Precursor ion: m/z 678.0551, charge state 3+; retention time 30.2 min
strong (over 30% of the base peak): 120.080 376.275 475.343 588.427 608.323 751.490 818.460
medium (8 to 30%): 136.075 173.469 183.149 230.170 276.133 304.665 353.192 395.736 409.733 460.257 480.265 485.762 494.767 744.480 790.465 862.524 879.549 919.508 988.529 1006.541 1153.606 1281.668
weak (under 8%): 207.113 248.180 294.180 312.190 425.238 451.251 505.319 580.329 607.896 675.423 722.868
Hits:
1) [+229.1629]-SYQPITSFQYIVK[+229.1629] 99%
Theoretical neutral mass: 2031.1447 Da
Bond coverage: 10 of 12
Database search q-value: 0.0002
Organism: Chaetomium thermophilum
Order not shown by the fragments: S1-Y2, P4-I5
Peak assignments: {"immonium F": 120.080, "immonium Y": 136.075, "whole tag": 230.170, "int. FQ": 276.133, "int. PIT-H2O": 294.180, "int. PIT": 312.190, "y(1)": 376.275, "y(2)": 475.343, "b(2)": 480.265, "a(3)": 580.329, "y(3)": 588.427, "b(3)": 608.323, "y(4)": 751.490, "a(5)": 790.465, "b(5)": 818.460, "y(5)-NH3": 862.524, "y(5)": 879.549, "b(6)": 919.508, "b(7)-H2O": 988.529, "b(7)": 1006.541, "b(8)": 1153.606, "b(9)": 1281.668}

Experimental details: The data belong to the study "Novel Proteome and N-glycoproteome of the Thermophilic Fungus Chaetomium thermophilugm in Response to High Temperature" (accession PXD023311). Sample from Thermochaetoides thermophila. Sample conditions: strain: CGMCC 3.17990; material: mycelium; medium: CCM medium; time: 3 days growth; temperature: 30, 50 and 55 °C mixed in one TMT set; fraction: 9. The digestion used trypsin. Instrument and fragmentation method: Q Exactive Plus, HCD.